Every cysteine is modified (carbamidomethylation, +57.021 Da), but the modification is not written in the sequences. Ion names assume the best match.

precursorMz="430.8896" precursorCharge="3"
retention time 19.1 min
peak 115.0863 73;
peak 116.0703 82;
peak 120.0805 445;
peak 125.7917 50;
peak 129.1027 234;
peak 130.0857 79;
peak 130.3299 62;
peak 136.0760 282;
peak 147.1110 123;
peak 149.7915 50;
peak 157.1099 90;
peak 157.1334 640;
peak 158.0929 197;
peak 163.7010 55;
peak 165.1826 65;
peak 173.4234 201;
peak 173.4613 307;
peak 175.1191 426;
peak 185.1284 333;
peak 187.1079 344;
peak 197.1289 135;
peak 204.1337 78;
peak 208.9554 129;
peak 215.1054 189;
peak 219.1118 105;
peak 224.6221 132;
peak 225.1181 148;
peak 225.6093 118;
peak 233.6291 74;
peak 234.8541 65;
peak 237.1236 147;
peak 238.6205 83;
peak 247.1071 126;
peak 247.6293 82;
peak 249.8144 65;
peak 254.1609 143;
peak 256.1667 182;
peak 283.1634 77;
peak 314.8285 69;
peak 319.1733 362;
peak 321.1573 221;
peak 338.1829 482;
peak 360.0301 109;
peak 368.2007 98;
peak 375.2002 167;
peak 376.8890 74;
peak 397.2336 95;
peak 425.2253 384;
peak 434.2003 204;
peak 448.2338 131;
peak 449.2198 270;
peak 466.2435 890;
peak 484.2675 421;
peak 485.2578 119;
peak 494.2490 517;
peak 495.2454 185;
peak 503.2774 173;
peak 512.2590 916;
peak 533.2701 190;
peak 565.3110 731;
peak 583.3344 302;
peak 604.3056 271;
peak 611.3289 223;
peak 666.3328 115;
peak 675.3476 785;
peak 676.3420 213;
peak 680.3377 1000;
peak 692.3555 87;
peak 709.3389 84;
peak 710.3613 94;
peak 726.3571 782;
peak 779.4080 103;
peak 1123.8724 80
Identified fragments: 175.1191 y_1 +R; 338.1829 y_2 +Y; 466.2435 y_3 +Q; 565.3110 y_4 +V; 283.1634 y_4²⁺; 680.3377 y_5 +D; 779.4080 y_6 +V; 254.1609 b_2 +RP; 368.2007 b_3 +N; 425.2253 b_4 +G; 512.2590 b_5 +S; 611.3289 b_6 +V; 726.3571 b_7 +D; 157.1099 y_1-H2O; 158.0929 y_1-NH3; 321.1573 y_2-NH3; 448.2338 y_3-H2O; 449.2198 y_3-NH3; 494.2490 b_5-H2O; 247.6293 b_5-H2O²⁺; 397.2336 a_4; 484.2675 a_5; 583.3344 a_6; 187.1079 internal SV; 215.1054 internal VD; 136.0760 imm Y
Rank 1: RPNGSVDVQYR [very strong, 99%]
Theoretical neutral mass: 1289.6476 Da
Bonds covered: 9 of 10
Cleavage: one end was not made by the enzyme
Order not shown by the fragments: R1-P2

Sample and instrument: The analysed material came from Fusobacterium nucleatum subsp. nucleatum ATCC 23726. Sample conditions: strain: ATCC 23726. Protein digestion was performed with trypsin. Spectra were acquired by HCD fragmentation; the instrument was Orbitrap Fusion.